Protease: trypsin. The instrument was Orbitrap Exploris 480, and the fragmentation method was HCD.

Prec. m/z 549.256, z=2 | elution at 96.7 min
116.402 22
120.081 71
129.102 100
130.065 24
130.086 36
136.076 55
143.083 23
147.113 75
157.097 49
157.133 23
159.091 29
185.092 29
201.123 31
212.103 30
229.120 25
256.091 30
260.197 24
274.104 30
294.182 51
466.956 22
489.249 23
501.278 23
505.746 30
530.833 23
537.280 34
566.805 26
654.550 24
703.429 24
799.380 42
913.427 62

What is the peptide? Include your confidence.
SPNFDGWFK (99%)

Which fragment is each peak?
- y1-H2O, 129.102
- y1, 147.113
- F immonium, 120.081
- y7, 913.427
- y2, 294.182
- a2, 157.097
- y6, 799.380
- y1-NH3, 130.086
- y4, 537.280
- y8^2, 505.746
- int. PN, 212.103
- W immonium, 159.091
- b2, 185.092

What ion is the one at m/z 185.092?
At m/z 185.092: b2, corresponding to the first 2 residues (SP), charge 1+.

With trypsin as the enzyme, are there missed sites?
No site was missed.

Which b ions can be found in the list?
b2.

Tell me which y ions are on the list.
y1, y2, y4, y6, y7 and y8.